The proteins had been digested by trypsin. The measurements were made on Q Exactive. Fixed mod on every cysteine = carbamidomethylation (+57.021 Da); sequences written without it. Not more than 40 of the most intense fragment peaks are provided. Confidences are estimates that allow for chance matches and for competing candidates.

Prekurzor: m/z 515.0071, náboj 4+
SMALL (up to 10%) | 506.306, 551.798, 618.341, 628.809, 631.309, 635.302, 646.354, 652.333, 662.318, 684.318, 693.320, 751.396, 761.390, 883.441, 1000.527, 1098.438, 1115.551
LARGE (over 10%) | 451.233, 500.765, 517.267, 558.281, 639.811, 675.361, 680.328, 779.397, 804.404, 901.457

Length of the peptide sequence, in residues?
Residue count: 17.

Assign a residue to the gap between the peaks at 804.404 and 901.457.
Gap of 97.053 observed, consistent with residue mass 97.053 for proline (P).

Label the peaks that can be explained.
451.233: y7^2, 500.765: y8^2, 517.267: b5, 558.281: y9^2, 618.341: y4, 639.811: y10^2, 652.333: a6, 662.318: b6-H2O, 675.361: y5, 680.328: b6, 761.390: b7-H2O, 779.397: b7, 804.404: y6, 883.441: y7-H2O, 901.457: y7, 1000.527: y8, 1115.551: y9

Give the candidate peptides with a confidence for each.
KTSAEYVYDVPEGWKER - 0.99